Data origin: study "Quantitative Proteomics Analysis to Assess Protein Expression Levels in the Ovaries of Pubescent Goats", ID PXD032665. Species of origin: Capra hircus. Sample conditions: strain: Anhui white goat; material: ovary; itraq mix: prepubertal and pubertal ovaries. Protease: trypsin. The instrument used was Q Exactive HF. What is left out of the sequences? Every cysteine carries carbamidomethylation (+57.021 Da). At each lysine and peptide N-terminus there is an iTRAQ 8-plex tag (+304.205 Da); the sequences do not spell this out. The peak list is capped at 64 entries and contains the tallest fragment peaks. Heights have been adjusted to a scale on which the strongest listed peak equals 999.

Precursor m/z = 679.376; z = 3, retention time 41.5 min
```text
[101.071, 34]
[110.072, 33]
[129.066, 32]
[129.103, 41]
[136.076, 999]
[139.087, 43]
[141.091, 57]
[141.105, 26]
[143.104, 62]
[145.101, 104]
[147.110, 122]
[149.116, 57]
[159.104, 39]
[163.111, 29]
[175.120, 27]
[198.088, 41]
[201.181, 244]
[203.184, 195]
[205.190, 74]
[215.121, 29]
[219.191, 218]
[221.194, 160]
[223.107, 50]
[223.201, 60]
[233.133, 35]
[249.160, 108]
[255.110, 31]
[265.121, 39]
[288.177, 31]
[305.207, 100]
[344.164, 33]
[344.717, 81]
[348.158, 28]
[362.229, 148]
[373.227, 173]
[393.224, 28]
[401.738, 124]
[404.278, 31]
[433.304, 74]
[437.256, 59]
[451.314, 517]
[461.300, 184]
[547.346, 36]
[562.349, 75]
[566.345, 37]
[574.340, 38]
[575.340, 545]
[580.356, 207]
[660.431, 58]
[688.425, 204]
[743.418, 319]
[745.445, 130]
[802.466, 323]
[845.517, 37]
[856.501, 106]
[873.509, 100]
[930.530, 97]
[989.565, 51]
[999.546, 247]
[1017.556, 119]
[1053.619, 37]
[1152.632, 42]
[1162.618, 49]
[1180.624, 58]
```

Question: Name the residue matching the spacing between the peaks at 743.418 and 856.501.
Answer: Observed 113.083, residue mass 113.084, matched to leucine or isoleucine (L/I).

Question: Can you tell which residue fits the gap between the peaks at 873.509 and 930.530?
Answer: Peak-to-peak difference 57.021; matches glycine (G), residue mass 57.021.

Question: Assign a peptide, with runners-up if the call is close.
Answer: GVNIGGAGSYIYEK (almost certain)

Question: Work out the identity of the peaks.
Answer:
451.31,y1
580.36,y2
743.42,y3
856.50,y4
362.23,b1
461.30,b2
575.34,b3
688.43,b4
745.45,b5
802.47,b6
873.51,b7
930.53,b8
1017.56,b9
1180.62,b10
562.35,y2-H2O
999.55,b9-H2O
433.30,a2
547.35,a3
660.43,a4
989.57,a9
101.07,internal-GA-CO
129.07,internal-GA
136.08,immonium Y

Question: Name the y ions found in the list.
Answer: y1, y2, y3 and y4.

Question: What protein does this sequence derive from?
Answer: Cysteine-rich protein 2 (A0A8C2S4U1), residues 120 to 133 (other genes whose proteins hold it: 3).